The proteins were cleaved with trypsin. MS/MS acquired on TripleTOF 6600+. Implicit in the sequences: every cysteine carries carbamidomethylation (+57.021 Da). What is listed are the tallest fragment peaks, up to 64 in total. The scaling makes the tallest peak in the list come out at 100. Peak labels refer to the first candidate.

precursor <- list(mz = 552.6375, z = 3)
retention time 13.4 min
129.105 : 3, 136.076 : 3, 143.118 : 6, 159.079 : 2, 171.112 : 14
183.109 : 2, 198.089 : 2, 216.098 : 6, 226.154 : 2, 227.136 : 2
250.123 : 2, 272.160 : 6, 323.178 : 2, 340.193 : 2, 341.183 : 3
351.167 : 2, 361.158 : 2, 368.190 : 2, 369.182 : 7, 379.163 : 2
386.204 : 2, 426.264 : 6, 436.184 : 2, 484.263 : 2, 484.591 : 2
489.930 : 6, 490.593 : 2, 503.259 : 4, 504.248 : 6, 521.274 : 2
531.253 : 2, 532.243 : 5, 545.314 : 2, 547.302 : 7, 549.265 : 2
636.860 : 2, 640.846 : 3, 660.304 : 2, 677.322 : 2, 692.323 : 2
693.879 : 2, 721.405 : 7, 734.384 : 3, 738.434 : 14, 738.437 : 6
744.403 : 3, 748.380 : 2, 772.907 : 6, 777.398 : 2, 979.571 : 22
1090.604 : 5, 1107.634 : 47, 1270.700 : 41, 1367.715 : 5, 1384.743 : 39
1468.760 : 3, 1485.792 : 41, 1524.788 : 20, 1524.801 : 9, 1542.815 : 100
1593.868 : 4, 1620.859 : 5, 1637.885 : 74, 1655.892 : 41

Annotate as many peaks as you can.
136.08: Imm-Y, 143.12: a2, 171.11: b2, 198.09: internal-TN-18, 216.10: internal-TN, 272.16: b3, 368.19: b4-18, 369.18: b4-17, 379.16: internal-TNY, 386.20: b4, 426.26: y7^2+, 436.18: internal-GTNY, 521.27: a5, 531.25: b5-18, 532.24: b5-17, 549.27: b5, 660.30: b6-17, 677.32: b6, 721.41: y6-17, 734.38: y12-18^2+, 738.44: y6, 979.57: y8, 1090.60: y9-17, 1107.63: y9, 1270.70: y10, 1367.72: b12-17, 1384.74: b12, 1468.76: y12-17, 1485.79: y12, 1524.80: y13-18, 1542.82: y13, 1655.89: prec

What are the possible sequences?
LGTNYQQLPVNRPR, probability 0.99

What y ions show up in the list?
y6, y7, y8, y9, y10, y12 and y13.